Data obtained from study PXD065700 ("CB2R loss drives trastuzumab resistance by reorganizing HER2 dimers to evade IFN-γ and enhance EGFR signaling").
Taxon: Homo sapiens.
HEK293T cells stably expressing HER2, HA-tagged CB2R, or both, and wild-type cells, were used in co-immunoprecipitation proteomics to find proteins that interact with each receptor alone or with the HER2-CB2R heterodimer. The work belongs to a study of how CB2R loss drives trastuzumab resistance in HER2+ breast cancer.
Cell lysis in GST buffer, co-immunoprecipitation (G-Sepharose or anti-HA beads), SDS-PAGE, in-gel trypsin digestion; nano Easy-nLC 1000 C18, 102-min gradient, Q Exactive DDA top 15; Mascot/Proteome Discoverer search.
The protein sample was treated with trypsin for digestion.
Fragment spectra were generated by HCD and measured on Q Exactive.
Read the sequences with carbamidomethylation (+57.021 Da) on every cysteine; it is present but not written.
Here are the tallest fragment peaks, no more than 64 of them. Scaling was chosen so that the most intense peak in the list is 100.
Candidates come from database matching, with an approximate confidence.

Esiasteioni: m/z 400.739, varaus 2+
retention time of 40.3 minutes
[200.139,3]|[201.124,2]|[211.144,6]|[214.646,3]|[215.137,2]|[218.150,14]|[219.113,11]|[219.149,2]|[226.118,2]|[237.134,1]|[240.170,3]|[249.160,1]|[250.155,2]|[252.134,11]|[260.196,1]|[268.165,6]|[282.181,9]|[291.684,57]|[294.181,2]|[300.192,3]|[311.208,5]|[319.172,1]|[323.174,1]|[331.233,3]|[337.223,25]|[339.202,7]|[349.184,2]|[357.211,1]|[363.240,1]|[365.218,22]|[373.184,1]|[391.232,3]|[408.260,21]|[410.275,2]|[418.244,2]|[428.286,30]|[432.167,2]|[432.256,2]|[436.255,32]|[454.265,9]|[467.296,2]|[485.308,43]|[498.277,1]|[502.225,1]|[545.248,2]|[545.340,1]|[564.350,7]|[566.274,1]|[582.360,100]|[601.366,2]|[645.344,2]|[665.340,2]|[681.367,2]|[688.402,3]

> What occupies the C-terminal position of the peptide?
That is lysine (K).

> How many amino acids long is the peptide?
Its length is 8 residues.

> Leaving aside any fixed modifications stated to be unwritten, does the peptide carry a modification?
No modification to report.

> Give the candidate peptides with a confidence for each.
AFPGPLAK
Match probability: 0.99

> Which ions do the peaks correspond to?
200.139,y2-H2O
201.124,y2-NH3
211.144,internal PL
214.646,y4^2
218.150,y2
219.113,b2
252.134,internal PGP
268.165,internal GPL
282.181,internal PLA
291.684,y6^2
331.233,y3
339.202,internal GPLA
365.218,y7^2
373.184,b4
410.275,y4-H2O
428.286,y4
436.255,internal PGPLA
485.308,y5
582.360,y6

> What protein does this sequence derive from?
Protein transport protein Sec16A (SEC16A, O15027), residues 1496 to 1503.

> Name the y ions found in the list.
y2, y3, y4, y5, y6 and y7.

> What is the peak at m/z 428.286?
Identity of m/z 428.286: y4 - the last 4 residues (PLAK), charge 1+.

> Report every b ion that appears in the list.
b2 and b4.